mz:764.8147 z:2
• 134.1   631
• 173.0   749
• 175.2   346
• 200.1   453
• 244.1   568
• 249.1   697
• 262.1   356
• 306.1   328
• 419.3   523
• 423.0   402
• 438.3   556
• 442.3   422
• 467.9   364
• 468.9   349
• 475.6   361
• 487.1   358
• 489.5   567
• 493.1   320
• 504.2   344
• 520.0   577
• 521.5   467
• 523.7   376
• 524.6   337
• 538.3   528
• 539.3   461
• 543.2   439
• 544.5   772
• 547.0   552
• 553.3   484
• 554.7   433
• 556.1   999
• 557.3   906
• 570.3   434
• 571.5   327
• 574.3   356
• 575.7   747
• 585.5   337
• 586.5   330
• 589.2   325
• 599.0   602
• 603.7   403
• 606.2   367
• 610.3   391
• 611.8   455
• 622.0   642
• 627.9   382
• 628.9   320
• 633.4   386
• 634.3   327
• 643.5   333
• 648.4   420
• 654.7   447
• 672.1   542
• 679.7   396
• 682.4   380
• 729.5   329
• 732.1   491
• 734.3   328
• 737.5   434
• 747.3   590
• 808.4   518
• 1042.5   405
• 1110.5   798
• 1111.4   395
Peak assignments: 134.1: y1, 244.1: b3, 249.1: y2, 306.1: y3, 419.3: y4, 574.3: b6, 643.5: y11(2+), 729.5: y13(2+), 808.4: y7, 1042.5: y9, 1110.5: b10, 1111.4: b10 isotope
Suggested sequence: AGDNESM[Oxidation]KFNIGDD
Confidence in the match: 99%
Also possible: none
Molecular formula: C61H93N17O27S
Error: +0.1 ppm
Explained intensity: 20%
Bonds covered: 9 of 13
Source protein: Glucanase (Ccel_0732, B8I7V4)
Position in protein: 297-310
Taxon: Ruminiclostridium cellulolyticum
Neutral mass: 1527.615 Da
Order not fixed by the main ion series: G2-D3, N4-E5, K8-N10

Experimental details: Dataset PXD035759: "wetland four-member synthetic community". Cell pellets lysed in SDS/DTT buffer at 60 °C, TCA/acetone precipitation, filter-aided sample preparation with Trypsin/LysC digestion; 2D-LC-MS/MS, label-free, on an Orbitrap instrument. Sample details: organism: Ruminiclostridium cellulolyticum + Desulfovibrio vulgaris + Methanospirillum hungatei + Methanosaeta concilii; strain: H10 + Hildenborough + JF-1 + GP6; material: cells (quad-culture cell pellet); medium: modified VM medium with 10 g/L cellulose. Digestion was done with trypsin. These are HCD spectra acquired on LTQ Orbitrap Elite. MS2 resolution: low (0.5 m/z tolerance).